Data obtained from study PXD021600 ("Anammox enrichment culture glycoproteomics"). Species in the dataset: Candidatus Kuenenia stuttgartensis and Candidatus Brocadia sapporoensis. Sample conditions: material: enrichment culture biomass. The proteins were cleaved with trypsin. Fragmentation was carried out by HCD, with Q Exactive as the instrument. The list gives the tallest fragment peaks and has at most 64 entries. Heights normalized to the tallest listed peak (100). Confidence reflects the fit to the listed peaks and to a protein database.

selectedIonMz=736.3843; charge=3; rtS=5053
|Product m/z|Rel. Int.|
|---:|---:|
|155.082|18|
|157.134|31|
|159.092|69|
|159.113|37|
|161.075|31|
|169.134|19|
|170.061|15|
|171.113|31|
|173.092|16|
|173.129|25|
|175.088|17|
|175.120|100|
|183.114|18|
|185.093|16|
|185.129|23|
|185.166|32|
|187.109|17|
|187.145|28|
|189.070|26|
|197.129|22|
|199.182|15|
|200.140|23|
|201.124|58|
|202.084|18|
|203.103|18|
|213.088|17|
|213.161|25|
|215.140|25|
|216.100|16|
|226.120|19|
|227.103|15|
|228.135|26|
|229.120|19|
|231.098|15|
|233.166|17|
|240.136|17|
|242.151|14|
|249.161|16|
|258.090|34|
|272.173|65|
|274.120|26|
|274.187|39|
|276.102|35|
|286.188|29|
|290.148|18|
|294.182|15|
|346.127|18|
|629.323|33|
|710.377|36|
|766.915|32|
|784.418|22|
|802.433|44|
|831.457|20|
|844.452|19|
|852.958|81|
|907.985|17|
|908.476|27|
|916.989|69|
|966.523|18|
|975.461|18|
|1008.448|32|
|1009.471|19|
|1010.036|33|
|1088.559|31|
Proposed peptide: GMSVQTALTWAYLRPYHGR - near certain, 99%
Modified residues: none; Theoretical neutral mass: 2206.1106 Da; Precursor error: +9.3 ppm; Explained intensity: 39%; Bonds covered: 9 of 18; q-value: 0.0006; Residues whose order the peaks leave open: G1-M2, T9-R14, P15-G18
Peak annotations: [(159.092, "Imm-W"), (161.075, "a(2)"), (175.120, "y(1)"), (189.070, "b(2)"), (258.090, "b(3)-H2O"), (276.102, "b(3)"), (629.323, "y(5)"), (710.377, "y(11)++"), (766.915, "y(12)++"), (802.433, "y(13)++"), (844.452, "y(14)-NH3++"), (852.958, "y(14)++"), (907.985, "y(15)-H2O++"), (908.476, "y(15)-NH3++"), (916.989, "y(15)++"), (966.523, "y(16)++"), (1010.036, "y(17)++")]